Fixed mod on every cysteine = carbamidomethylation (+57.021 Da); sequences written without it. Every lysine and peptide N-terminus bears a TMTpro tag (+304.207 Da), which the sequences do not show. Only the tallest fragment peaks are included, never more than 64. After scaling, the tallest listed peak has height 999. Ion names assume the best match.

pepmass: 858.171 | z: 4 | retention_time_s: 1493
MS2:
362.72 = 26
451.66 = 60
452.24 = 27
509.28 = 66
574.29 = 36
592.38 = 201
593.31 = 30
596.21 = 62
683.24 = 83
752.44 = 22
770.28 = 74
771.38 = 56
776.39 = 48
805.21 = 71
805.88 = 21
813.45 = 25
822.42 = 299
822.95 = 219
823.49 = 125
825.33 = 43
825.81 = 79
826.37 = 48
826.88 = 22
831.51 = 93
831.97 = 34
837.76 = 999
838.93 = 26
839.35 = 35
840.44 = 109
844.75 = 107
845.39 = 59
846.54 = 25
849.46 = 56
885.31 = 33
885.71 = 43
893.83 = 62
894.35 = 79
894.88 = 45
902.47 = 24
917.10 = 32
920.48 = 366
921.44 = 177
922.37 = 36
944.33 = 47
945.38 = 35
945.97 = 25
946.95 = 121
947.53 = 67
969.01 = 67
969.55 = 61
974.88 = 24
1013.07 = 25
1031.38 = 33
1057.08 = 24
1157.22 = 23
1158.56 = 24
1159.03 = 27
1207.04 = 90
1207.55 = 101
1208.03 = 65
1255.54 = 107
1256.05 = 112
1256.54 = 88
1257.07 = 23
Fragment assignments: 509.28 (y4), 596.21 (y5), 683.24 (y6), 770.28 (y7), 944.33 (y9), 1031.38 (y10), 1207.55 (y22++), 1256.05 (y23++), 837.76 (y23+++), 946.95 (y27+++), 592.38 (b3), 776.39 (b5), 920.48 (b7), 822.42 (b11++), 839.35 (y8-H2O), 574.29 (b3-H2O), 902.47 (b7-H2O), 593.31 (b3 M+1), 921.44 (b7 M+1), 945.38 (y9 M+1)
Peptide candidates:
#1 ESAPSSGPPPKPPVSSGSGSSSSSSSCSSR - 0.90
Modified residues: only the fixed ones; Theoretical neutral mass: 3428.6611 Da; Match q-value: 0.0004; Organism: Homo sapiens; Neutral mass: 3428.655 Da; Order taken from the database: E1-A3, P4-S5, S6-G7, P9-K11, P12-S20, C27-R30

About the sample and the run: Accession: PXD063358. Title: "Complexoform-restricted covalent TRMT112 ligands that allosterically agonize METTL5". Species: Homo sapiens. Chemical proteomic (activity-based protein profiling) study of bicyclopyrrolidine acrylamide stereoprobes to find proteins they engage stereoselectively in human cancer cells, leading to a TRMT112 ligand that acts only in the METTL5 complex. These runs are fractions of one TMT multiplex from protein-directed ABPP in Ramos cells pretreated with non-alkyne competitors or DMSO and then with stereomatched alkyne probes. The protein sample was treated with trypsin for digestion. Fragmentation | CID. Fragments were measured at unit resolution, so match them within 0.5 m/z.